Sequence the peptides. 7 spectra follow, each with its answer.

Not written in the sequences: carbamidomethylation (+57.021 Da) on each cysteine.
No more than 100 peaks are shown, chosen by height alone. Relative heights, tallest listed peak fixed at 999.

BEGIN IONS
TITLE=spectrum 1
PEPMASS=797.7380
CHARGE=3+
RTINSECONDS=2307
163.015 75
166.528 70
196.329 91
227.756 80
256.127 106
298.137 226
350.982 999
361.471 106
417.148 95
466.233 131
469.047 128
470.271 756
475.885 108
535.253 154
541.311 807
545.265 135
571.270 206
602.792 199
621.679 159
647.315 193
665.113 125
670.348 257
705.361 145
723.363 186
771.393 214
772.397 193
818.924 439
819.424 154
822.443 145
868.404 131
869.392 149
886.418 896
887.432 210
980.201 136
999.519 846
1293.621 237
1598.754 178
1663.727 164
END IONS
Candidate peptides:
  ATTPEAPSPPTTAAVLDTEAPTPR [fairly confident, 90%]
Molecular formula: C103H167N27O38; Explained intensity: 58%; Protein's organism: Homo sapiens
Fragment assignments:
mz,ion
886.418,y(8)
999.519,y(9)
541.311,y(5)
470.271,y(4)
818.924,y(16)++
670.348,y(6)
1293.621,b(14)
298.137,PEA internal
771.393,y(7)
571.270,b(6)
772.397,y(7) isotope
819.424,y(16)++ isotope
869.392,y(8)-NH3
868.404,y(8)-H2O
256.127,b(3)-H2O

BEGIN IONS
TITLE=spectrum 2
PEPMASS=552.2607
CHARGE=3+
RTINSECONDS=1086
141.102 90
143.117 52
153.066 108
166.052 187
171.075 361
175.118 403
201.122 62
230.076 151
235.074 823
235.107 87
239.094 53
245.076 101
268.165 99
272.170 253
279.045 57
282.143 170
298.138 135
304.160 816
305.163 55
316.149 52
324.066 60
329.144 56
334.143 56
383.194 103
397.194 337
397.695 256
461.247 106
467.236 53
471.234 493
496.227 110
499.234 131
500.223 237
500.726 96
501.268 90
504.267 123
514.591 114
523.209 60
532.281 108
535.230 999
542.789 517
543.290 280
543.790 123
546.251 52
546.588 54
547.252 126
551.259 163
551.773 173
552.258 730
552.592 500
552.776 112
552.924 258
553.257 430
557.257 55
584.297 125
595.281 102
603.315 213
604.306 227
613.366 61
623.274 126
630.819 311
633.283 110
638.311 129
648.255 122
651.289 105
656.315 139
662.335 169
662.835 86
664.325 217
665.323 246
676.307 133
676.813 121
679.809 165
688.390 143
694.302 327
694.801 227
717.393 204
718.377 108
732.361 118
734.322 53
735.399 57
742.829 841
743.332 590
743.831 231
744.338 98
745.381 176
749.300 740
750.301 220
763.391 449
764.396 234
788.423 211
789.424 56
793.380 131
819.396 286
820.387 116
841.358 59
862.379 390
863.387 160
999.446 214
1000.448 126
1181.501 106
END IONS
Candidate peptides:
  (ac)-KPSDSVHITNDDER [confident, 99%]
Molecular formula: C67H107N21O28; Explained intensity: 46%; Protein's organism: Homo sapiens
Fragment assignments:
mz,ion
742.829,y(13)++
304.160,y(2)
749.300,y(6)
552.258,prec+++
743.332,y(13)++ isotope
552.592,prec+++ isotope
553.257,prec+++ 3rd isotope
175.118,y(1)
862.379,y(7)
397.194,b(7)++
694.302,y(12)++
552.924,prec+++ 2nd isotope
397.695,b(7)++ isotope
500.223,y(8)++
743.831,y(13)++ 2nd isotope
694.801,y(12)++ isotope
750.301,y(6) isotope
999.446,y(8)
863.387,y(7) isotope
656.315,b(6)
676.307,b(12)++
793.380,b(7)
638.311,b(6)-H2O
623.274,PSDSVH internal
1000.448,y(8) isotope
648.255,y(5)
676.813,b(12)++ isotope
268.165,b(2)
744.338,y(13)++ 3rd isotope
500.726,y(8)++ isotope
557.257,b(5)
305.163,y(2) isotope
546.588,prec-H2O+++ isotope
734.322,y(13)-NH3++
546.251,prec-H2O+++
143.117,a(1)

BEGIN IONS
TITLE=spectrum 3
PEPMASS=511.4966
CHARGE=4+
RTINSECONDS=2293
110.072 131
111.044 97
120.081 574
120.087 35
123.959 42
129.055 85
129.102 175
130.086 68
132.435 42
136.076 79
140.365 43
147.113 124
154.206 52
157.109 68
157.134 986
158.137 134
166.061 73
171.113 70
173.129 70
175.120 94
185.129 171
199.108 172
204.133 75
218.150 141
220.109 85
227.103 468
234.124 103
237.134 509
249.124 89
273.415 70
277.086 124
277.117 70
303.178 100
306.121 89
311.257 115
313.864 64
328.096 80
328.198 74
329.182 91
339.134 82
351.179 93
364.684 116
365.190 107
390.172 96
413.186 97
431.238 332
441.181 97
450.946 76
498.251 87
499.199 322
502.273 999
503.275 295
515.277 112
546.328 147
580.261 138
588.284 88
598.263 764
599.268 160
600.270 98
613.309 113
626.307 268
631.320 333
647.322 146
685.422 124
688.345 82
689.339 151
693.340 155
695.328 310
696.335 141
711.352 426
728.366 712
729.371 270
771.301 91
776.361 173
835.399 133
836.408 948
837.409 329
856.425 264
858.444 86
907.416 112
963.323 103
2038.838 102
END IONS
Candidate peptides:
  HTEMVLEM(ox)SIGAPEAQQR [confident, 99%]
Molecular formula: C84H139N25O30S2; Explained intensity: 39%; Protein's organism: Homo sapiens
Fragment assignments:
mz,ion
502.273,y(4)
598.263,b(5)
728.366,y(6)
711.352,b(6)
631.320,y(5)
431.238,y(3)
499.199,b(4)
503.275,y(4) isotope
729.371,y(6) isotope
856.425,y(8)
599.268,b(5) isotope
693.340,b(6)-H2O
580.261,b(5)-H2O
110.072,imm. H
364.684,y(6)++
613.309,y(5)-H2O
303.178,y(2)
600.270,b(5) 2nd isotope
390.172,LEM(ox) internal
175.120,y(1)
329.182,SIGA internal
157.109,y(1)-H2O

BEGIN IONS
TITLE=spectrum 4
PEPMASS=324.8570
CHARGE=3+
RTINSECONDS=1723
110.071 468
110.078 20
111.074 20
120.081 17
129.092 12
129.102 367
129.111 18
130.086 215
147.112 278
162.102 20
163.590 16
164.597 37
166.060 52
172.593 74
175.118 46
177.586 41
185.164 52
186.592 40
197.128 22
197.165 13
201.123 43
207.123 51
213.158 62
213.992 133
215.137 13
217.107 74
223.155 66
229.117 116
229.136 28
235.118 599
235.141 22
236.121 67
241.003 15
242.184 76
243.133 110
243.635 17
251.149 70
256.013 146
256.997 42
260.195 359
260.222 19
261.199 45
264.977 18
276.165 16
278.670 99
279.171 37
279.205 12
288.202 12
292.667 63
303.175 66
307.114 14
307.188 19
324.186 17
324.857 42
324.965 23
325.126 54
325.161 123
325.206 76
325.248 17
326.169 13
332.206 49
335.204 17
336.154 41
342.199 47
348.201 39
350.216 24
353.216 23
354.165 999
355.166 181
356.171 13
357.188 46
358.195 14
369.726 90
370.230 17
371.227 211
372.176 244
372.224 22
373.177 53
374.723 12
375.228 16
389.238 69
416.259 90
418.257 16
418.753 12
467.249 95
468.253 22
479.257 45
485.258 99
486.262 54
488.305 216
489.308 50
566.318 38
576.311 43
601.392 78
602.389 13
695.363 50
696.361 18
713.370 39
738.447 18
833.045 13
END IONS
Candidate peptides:
  HPHIVQ(deam)LK [confident, 99%]
Molecular formula: C45H73N13O11; Explained intensity: 79%; Protein's organism: Homo sapiens
Fragment assignments:
mz,ion
354.165,b(3)-H2O
235.118,b(2)
110.071,imm. H
129.102,y(1)-H2O
260.195,y(2)
147.112,y(1)
372.176,b(3)
488.305,y(4)
130.086,y(1)-NH3
371.227,y(3)-H2O
355.166,b(3)-H2O isotope
229.117,VQ(deam) internal
243.133,b(4)++
485.258,b(4)
467.249,b(4)-H2O
369.726,y(6)++
601.392,y(5)
242.184,y(2)-H2O
217.107,b(2)-H2O
251.149,HI internal
389.238,y(3)
236.121,b(2) isotope
223.155,HI-CO internal
292.667,b(5)++
213.158,IV internal
486.262,b(4) isotope
373.177,b(3) isotope
185.164,IV-CO internal
207.123,a(2)
489.308,y(4) isotope
695.363,b(6)-H2O
342.199,IVQ(deam) internal
357.188,b(6)++
479.257,HIVQ(deam) internal
261.199,y(2) isotope
201.123,VQ(deam)-CO internal
576.311,PHIVQ(deam) internal
324.857,prec+++
177.586,b(3)-H2O++
186.592,b(3)++
713.370,b(6)
348.201,PHI internal
566.318,b(5)-H2O
279.171,y(7)+++
350.216,HIV internal
468.253,b(4)-H2O isotope
111.074,imm. H isotope
738.447,y(6)
696.361,b(6)-H2O isotope
243.635,b(4)++ isotope
370.230,y(6)++ isotope
418.257,y(7)++
356.171,b(3)-H2O 2nd isotope

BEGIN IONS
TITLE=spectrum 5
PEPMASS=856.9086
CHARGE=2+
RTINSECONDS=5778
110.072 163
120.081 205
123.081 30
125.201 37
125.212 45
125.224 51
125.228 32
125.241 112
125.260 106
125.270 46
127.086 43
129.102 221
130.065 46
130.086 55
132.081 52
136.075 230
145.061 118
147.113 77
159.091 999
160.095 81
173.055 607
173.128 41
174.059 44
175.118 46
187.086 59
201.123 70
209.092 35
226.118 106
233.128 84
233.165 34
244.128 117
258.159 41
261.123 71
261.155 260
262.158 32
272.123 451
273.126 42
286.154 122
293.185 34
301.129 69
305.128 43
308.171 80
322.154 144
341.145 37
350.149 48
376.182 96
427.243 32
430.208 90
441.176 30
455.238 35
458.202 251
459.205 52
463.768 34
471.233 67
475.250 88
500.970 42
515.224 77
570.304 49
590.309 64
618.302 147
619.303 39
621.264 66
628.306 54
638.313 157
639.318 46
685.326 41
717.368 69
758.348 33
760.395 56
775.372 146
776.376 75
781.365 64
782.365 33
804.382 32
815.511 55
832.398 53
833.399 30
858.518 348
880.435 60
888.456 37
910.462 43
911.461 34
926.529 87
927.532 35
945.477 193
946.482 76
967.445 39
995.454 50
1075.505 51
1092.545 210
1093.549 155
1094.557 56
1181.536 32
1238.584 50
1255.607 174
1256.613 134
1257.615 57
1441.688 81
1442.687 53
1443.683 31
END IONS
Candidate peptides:
  (carb)-EVWYFGLHYVDNK [confident, 99%]
Molecular formula: C82H109N19O22; Explained intensity: 70%; Protein's organism: Homo sapiens
Fragment assignments:
mz,ion
159.091,imm. W
173.055,b(1)
272.123,b(2)
261.155,y(2)
458.202,b(3)
136.075,imm. Y
129.102,y(1)-H2O
1092.545,y(9)
120.081,imm. F
945.477,y(8)
1255.607,y(10)
110.072,imm. H
638.313,y(5)
1093.549,y(9) isotope
775.372,y(6)
322.154,WY-CO internal
1256.613,y(10) isotope
286.154,VW internal
145.061,a(1)
244.128,a(2)
376.182,y(3)
430.208,a(3)
475.250,y(4)
160.095,imm. W isotope
1441.688,y(11)
308.171,GLH internal
147.113,y(1)
515.224,HYVD internal
946.482,y(8) isotope
776.376,y(6) isotope
301.129,HY internal
471.233,GLHY internal
621.264,b(4)
1257.615,y(10) 2nd isotope
1094.557,y(9) 2nd isotope
130.086,y(1)-NH3
628.306,y(10)++
1442.687,y(11) isotope
459.205,b(3) isotope
1075.505,b(8)
350.149,WY internal
639.318,y(5) isotope
174.059,b(1) isotope
273.126,b(2) isotope
258.159,VW-CO internal
888.456,y(7)
455.238,FGLH internal
758.348,y(6)-NH3
262.158,y(2) isotope
1443.683,y(11) 2nd isotope

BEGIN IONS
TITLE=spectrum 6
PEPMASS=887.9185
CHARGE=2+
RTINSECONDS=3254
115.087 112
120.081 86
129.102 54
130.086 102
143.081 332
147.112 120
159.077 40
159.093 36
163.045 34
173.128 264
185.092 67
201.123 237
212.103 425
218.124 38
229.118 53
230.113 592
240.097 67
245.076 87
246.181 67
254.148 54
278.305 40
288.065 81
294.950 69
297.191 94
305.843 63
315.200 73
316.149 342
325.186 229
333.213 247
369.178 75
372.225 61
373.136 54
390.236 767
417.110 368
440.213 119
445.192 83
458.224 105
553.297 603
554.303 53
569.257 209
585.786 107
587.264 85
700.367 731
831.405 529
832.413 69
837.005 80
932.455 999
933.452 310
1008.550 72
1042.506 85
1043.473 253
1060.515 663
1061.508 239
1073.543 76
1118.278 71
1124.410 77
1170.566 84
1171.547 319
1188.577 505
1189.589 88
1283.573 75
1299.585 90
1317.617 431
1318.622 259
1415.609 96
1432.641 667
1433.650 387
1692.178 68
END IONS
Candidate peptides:
  AASLDEQQTMFYGSVK [confident, 99%]
Molecular formula: C77H119N19O27S; Explained intensity: 85%; Protein's organism: Homo sapiens
Fragment assignments:
mz,ion
932.455,y(8)
390.236,y(4)
700.367,y(6)
1432.641,y(12)
1060.515,y(9)
553.297,y(5)
230.113,b(3)
831.405,y(7)
1188.577,y(10)
1317.617,y(11)
212.103,b(3)-H2O
1433.650,y(12) isotope
316.149,SLD internal
143.081,b(2)
1171.547,y(10)-NH3
933.452,y(8) isotope
173.128,SL-CO internal
1318.622,y(11) isotope
333.213,y(3)
201.123,SL internal
325.186,b(4)-H2O
569.257,b(6)-H2O
147.112,y(1)
440.213,b(5)-H2O
115.087,a(2)
585.786,y(10)-H2O++
458.224,b(5)
130.086,y(1)-NH3
1415.609,y(12)-NH3
1189.589,y(10) isotope
245.076,DE internal
120.081,imm. F
1042.506,y(9)-H2O
587.264,b(6)
1170.566,y(10)-H2O
445.192,SLDE internal
315.200,y(3)-H2O
832.413,y(7) isotope
246.181,y(2)
372.225,y(4)-H2O
129.102,y(1)-H2O
373.136,DEQ internal
229.118,LD internal
554.303,y(5) isotope
159.077,AS internal

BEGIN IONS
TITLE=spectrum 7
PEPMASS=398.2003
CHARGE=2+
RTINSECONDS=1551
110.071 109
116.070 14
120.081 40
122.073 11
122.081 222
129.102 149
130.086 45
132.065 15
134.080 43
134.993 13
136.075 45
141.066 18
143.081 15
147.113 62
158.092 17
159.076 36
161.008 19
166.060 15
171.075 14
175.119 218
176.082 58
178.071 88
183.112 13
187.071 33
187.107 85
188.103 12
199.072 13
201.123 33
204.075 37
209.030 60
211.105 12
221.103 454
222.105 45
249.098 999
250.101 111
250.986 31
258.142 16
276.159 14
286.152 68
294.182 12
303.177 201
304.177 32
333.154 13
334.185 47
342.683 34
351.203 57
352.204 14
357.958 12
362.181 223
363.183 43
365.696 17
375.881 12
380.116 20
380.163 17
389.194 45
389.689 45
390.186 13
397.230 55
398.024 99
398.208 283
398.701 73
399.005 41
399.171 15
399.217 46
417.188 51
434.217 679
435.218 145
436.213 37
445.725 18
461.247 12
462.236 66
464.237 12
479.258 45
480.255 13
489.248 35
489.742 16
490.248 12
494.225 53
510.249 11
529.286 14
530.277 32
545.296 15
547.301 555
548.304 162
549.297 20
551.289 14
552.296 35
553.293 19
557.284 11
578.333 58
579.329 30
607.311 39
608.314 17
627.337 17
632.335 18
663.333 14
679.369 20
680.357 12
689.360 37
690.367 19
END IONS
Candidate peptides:
  (pyro)-QHIMQR [confident, 98%]
Molecular formula: C33H54N12O9S; Explained intensity: 61%; Protein's organism: Homo sapiens
Fragment assignments:
mz,ion
249.098,b(2)
434.217,y(3)
547.301,y(4)
221.103,a(2)
362.181,b(3)
175.119,y(1)
303.177,y(2)
548.304,y(4) isotope
435.218,y(3) isotope
250.101,b(2) isotope
110.071,imm. H
286.152,y(2)-NH3
417.188,y(3)-NH3
334.185,a(3)
389.194,prec-H2O++
389.689,prec-NH3++
222.105,a(2) isotope
363.183,b(3) isotope
342.683,y(5)++
530.277,y(4)-NH3
304.177,y(2) isotope
158.092,y(1)-NH3
510.249,HIMQ internal

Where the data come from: Sample origin: Homo sapiens. Protein cleavage by trypsin. Fragmentation was done with HCD.